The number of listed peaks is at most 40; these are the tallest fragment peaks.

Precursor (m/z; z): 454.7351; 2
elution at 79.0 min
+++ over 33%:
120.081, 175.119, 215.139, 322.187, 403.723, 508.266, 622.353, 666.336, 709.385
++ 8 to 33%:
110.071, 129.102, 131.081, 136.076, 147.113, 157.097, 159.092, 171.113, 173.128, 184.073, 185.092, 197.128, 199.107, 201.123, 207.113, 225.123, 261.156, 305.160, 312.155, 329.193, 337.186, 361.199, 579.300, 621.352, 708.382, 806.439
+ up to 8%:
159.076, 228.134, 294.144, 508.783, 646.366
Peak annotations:
175.119 y(1) +R
322.187 y(2) +F
508.266 y(3) +W
579.300 y(4) +A
666.336 y(5) +S
305.160 y(2)-NH3
225.123 b(2)-H2O
312.155 b(3)-H2O
215.139 a(2)
131.081 int. SA-CO
159.076 int. SA
173.128 int. LS-CO
201.123 int. LS
120.081 Imm-F
159.092 Imm-W
Call: ELSAWFR
Confidence in the match: 0.99
Could also be: none
Formula: C43H61N11O11 | Calculated monoisotopic mass: 907.4552 Da | Precursor error: +0.5 ppm | Cleavages seen: 5 of 6 | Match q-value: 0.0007 | Source protein: Uncharacterized protein (A0A0F7SSD1) | Position in protein: 468-474 | Protein's organism: Phaffia rhodozyma | Order taken from the database: E1-L2

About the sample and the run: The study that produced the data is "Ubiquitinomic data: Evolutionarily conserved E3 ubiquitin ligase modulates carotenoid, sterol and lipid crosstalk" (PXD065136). Derived from Phaffia rhodozyma. Digestion was done with trypsin. Which instrument and fragmentation? Q Exactive HF-X and HCD.